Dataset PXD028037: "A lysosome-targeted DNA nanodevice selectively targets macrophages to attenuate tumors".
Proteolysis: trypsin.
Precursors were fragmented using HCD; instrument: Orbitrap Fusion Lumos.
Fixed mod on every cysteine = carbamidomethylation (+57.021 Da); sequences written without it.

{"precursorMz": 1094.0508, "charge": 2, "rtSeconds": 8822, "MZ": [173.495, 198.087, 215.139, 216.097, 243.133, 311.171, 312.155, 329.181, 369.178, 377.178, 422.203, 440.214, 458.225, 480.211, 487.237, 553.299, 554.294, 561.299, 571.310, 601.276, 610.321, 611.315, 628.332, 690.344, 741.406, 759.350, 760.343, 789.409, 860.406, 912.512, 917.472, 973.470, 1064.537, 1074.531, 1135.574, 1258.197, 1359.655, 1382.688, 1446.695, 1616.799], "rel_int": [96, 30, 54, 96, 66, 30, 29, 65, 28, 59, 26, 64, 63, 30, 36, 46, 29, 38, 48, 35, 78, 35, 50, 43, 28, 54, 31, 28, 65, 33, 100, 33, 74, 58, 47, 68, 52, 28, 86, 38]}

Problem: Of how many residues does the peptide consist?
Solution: 21 residues.

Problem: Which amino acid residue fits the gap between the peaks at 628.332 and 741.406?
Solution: Difference 113.074, in line with leucine or isoleucine (L/I) (residue mass 113.084).

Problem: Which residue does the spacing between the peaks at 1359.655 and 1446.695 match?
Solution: The difference is 87.040, which corresponds to serine (S), residue mass 87.032.

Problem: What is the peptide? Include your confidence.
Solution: EISQLGISGDITLTSANHAM(ox)I [0.99]

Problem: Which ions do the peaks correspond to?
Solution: y4 at 487.237, y5 +N at 601.276, y7 +SA at 759.350, y8 +T at 860.406, y9 +L at 973.470, y10 +T at 1074.531, y13 +GDI at 1359.655, y14 +S at 1446.695, y16 +GI at 1616.799, b2 +EI at 243.133, b4 +SQ at 458.225, b5 +L at 571.310, b6 +G at 628.332, b7 +I at 741.406, y14-CH4SO at 1382.688, b3-H2O at 312.155, b4-H2O at 440.214, b5-H2O at 553.299, b6-H2O at 610.321, b6-NH3 at 611.315, a2 at 215.139, internal-SQ-H2O at 198.087, internal-SQ at 216.097, internal-ISQ-H2O at 311.171, internal-ISQ at 329.181

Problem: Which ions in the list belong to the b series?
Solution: b2, b4, b5, b6 and b7.